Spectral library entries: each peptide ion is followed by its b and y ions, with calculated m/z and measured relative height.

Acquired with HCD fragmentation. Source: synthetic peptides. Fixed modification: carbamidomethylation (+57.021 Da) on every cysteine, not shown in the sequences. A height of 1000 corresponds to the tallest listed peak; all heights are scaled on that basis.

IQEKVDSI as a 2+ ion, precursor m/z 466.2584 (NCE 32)
- 132.102; 230 "y1"
- 219.134; 210 "y2"
- 242.150; 290 "b2"
- 371.193; 80 "b3"
- 400.711; 330 "b7^2"
- 433.229; 30 "y4"
- 561.324; 250 "y5"
- 598.356; 80 "b5"
- 690.367; 720 "y6"
- 713.383; 100 "b6"
- 800.415; 360 "b7"
- 818.425; 1000 "y7"

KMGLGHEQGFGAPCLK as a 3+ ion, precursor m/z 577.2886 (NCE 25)
- 377.189; 100 "b7^2"
- 441.219; 300 "b8^2"
- 469.729; 200 "b9^2"
- 517.280; 200 "y4"
- 543.263; 200 "b10^2"
- 607.293; 200 "b12^2"
- 624.329; 100 "b6"
- 645.339; 300 "y6"
- 735.862; 800 "y14^2"
- 792.407; 200 "y7"
- 801.382; 1000 "y15^2"
- 849.429; 300 "y8"

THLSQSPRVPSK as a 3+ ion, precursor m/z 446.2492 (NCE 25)
- 147.113; 67 "y1"
- 239.114; 467 "b2"
- 352.198; 100 "b3"
- 449.759; 33 "y8^2"
- 493.275; 300 "y9^2"
- 503.775; 67 "b9^2"
- 549.817; 1000 "y10^2"
- 595.817; 200 "b11^2"
- 683.420; 67 "y6"
- 770.452; 33 "y7"

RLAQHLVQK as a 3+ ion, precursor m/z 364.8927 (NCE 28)
- 147.113; 230 "y1"
- 270.192; 60 "b2"
- 275.171; 130 "y2"
- 303.677; 1000 "b5^2"
- 312.695; 140 "y5^2"
- 341.230; 170 "b3"
- 360.219; 680 "b6^2"
- 374.240; 200 "y3"
- 409.753; 250 "b7^2"
- 469.288; 790 "b4"
- 473.783; 110 "b8^2"
- 487.324; 210 "y4"
- 606.347; 600 "b5"
- 624.383; 60 "y5"
- 719.431; 100 "b6"
- 818.500; 50 "b7"

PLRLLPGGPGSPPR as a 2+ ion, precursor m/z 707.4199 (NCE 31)
- 175.119; 170 "y1"
- 211.144; 80 "b2"
- 272.172; 40 "y2"
- 367.245; 290 "b3"
- 369.224; 200 "y3"
- 480.329; 50 "b4"
- 523.311; 40 "b11^2"
- 571.838; 40 "b12^2"
- 593.413; 290 "b5"
- 602.352; 90 "y12^2"
- 610.331; 40 "y6"
- 658.893; 50 "y13^2"
- 667.352; 40 "y7"
- 724.374; 60 "y8"
- 804.509; 40 "b8"
- 821.426; 1000 "y9"
- 934.510; 190 "y10"
- 958.583; 30 "b10"
- 1045.615; 370 "b11"
- 1047.595; 380 "y11"

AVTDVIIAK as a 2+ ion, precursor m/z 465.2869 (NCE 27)
- 147.113; 20 "y1"
- 171.113; 260 "b2"
- 218.150; 50 "y2"
- 272.160; 20 "b3"
- 331.234; 70 "y3"
- 380.234; 50 "y7^2"
- 387.187; 20 "b4"
- 429.768; 10 "y8^2"
- 444.318; 60 "y4"
- 543.386; 100 "y5"
- 658.413; 140 "y6"
- 759.461; 1000 "y7"
- 858.529; 20 "y8"

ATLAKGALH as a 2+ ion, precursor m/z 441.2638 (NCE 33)
- 156.077; 1000 "y1"
- 173.092; 240 "b2"
- 263.161; 60 "y5^2"
- 269.161; 160 "y2"
- 286.176; 70 "b3"
- 298.679; 100 "y6^2"
- 340.198; 40 "y3"
- 355.221; 220 "y7^2"
- 357.213; 40 "b4"
- 397.219; 340 "y4"
- 405.745; 190 "y8^2"
- 525.314; 360 "y5"
- 542.330; 40 "b6"
- 596.352; 530 "y6"
- 613.367; 70 "b7"
- 709.436; 260 "y7"
- 726.451; 50 "b8"
- 810.483; 30 "y8"

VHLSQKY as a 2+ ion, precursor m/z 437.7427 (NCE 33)
- 182.081; 170 "y1"
- 237.135; 1000 "b2"
- 310.176; 310 "y2"
- 350.219; 330 "b3"
- 388.208; 450 "y6^2"
- 437.251; 110 "b4"
- 525.267; 160 "y4"
- 565.309; 50 "b5"
- 638.351; 220 "y5"
- 693.404; 20 "b6"
- 775.410; 50 "y6"

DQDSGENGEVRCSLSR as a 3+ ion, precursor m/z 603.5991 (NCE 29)
- 175.119; 20 "y1"
- 244.093; 220 "b2"
- 359.120; 70 "b3"
- 389.703; 20 "y6^2"
- 439.237; 70 "y7^2"
- 446.152; 20 "b4"
- 503.759; 20 "y8^2"
- 532.269; 100 "y9^2"
- 589.291; 160 "y10^2"
- 653.812; 80 "y11^2"
- 682.323; 350 "y12^2"
- 725.839; 520 "y13^2"
- 783.352; 1000 "y14^2"

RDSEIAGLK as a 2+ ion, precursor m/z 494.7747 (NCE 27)
- 147.113; 680 "y1"
- 260.197; 150 "y2"
- 272.135; 60 "b2"
- 301.151; 20 "b5^2"
- 317.218; 250 "y3"
- 336.669; 110 "b6^2"
- 365.180; 90 "b7^2"
- 388.255; 130 "y4"
- 421.722; 10 "b8^2"
- 488.210; 210 "b4"
- 501.340; 100 "y5"
- 601.294; 190 "b5"
- 672.331; 290 "b6"
- 717.414; 60 "y7"
- 729.353; 1000 "b7"
- 832.441; 50 "y8"
- 842.437; 820 "b8"